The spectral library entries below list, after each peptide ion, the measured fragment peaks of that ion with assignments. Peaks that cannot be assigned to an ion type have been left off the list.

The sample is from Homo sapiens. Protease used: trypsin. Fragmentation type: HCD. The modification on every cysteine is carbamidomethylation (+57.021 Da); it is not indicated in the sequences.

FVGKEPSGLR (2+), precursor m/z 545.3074
1) 843.468=100 [y8]
2) 529.310=99 [y5]
3) 120.081=84 [immonium F]
4) 219.149=82 [a2]
5) 658.352=46 [b6]
6) 186.124=40 [int. GK]
7) 175.119=25 [y1]
8) 422.239=16 [y8++]
9) 247.144=14 [b2]
10) 315.166=10 [int. GKE]
11) 471.772=10 [y9++]
12) 561.305=10 [b5]
13) 786.447=9 [y7]
14) 297.156=8 [int. GKE-H2O]
15) 640.342=7 [b6-H2O]
16) 414.236=7 [int. VGKE]
17) 432.257=7 [b4]
18) 512.287=6 [y5-NH3]
19) 258.146=6 [int. KE]
20) 393.727=5 [y7++]
21) 942.543=5 [y9]
Conf.: 0.99

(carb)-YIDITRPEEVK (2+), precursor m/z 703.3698
1) 136.076=100 [immonium Y]
2) 246.181=93 [y2]
3) 129.102=87 [y1-H2O]
4) 147.113=76 [y1]
5) 1086.578=65 [y9]
6) 1160.559=57 [b9]
7) 130.086=51 [y1-NH3]
8) 207.076=49 [b1]
9) 858.464=43 [y7]
10) 694.857=39 [precursor-NH3++]
11) 179.081=36 [a1]
12) 601.315=19 [y5]
13) 435.188=18 [b3]
14) 375.223=13 [y3]
Conf.: 0.99

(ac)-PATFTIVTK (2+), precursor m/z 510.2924
1) 112.076=100 [a1]
2) 880.514=43 [y8]
3) 809.479=41 [y7]
4) 248.160=30 [y2]
5) 211.108=28 [b2]
6) 183.113=27 [a2]
7) 147.113=16 [y1]
8) 542.260=15 [b5-H2O]
9) 560.272=15 [b5]
10) 347.229=14 [y3]
11) 708.429=13 [y6]
12) 129.103=12 [y1-H2O]
13) 193.097=11 [b2-H2O]
14) 312.156=10 [b3]
15) 655.341=9 [b6-H2O]
16) 130.086=8 [y1-NH3]
17) 561.359=7 [y5]
18) 201.124=5 [int. VT]
19) 350.172=5 [int. TFT]
Conf.: 0.99

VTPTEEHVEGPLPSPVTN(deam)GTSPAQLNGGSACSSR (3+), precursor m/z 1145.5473
1) 1304.596=100 [y13]
2) 1289.650=93 [b12]
3) 895.370=79 [y9]
4) 781.330=65 [y8]
5) 1008.461=62 [y10]
6) 1073.499=61 [y22++]
7) 981.453=52 [y20++]
8) 1079.499=50 [b10]
9) 1392.636=40 [y14 isotope]
10) 1391.627=30 [y14]
11) 1550.709=21 [y16 isotope]
12) 1765.763=20 [y18]
13) 1664.716=19 [y17]
14) 173.129=19 [a2]
15) 1549.711=19 [y16]
16) 1473.742=18 [b14]
17) 724.305=18 [y7]
18) 1669.841=17 [b16]
19) 1455.712=17 [b14-H2O]
20) 1271.629=16 [b12-H2O]
21) 580.251=16 [y5]
22) 1023.484=15 [b9 isotope]
23) 893.441=15 [b8]
24) 197.128=15 [int. PV]
25) 1207.570=14 [y12]
26) 1022.476=14 [b9]
27) 794.372=14 [b7]
28) 381.212=14 [b4-H2O]
Conf.: 0.99